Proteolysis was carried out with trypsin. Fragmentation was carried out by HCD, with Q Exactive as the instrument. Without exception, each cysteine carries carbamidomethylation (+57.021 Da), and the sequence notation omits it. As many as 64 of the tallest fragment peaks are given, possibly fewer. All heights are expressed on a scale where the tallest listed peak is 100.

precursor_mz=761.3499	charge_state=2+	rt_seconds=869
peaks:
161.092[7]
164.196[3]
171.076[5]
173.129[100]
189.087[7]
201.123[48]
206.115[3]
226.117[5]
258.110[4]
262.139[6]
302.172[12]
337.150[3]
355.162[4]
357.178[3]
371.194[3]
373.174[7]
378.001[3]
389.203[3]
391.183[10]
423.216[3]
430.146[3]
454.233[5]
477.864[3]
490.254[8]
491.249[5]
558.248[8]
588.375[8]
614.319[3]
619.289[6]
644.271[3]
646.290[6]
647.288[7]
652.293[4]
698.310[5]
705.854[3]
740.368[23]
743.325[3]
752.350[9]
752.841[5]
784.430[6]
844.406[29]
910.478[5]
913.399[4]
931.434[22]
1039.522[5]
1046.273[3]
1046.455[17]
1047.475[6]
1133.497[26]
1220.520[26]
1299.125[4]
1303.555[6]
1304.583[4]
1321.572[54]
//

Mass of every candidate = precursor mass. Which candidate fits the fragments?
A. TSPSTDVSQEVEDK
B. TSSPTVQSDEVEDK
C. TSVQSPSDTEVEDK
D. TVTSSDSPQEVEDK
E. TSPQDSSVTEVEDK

Answer: D

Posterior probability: 0.99
Assigned peaks: {"int(TS-CO)": 161.09, "int(TS-H2O)": 171.08, "a2": 173.13, "int(TS)": 189.09, "b2": 201.12, "int(PQ)": 226.12, "int(QE)": 258.11, "y2": 262.14, "b3": 302.17, "int(PQE-H2O)": 337.15, "int(PQE)": 355.16, "int(QEV)": 357.18, "b4-H2O": 371.19, "y3-H2O": 373.17, "b4": 389.20, "y3": 391.18, "y4": 490.25, "y10-H2O++": 558.25, "y5": 619.29, "y12-H2O++": 652.29, "precursor-H2O++": 752.35, "precursor-NH3++": 752.84, "y7": 844.41, "y8": 931.43, "y9": 1046.46, "y10": 1133.50, "y11": 1220.52, "y12-H2O": 1303.56, "y12": 1321.57}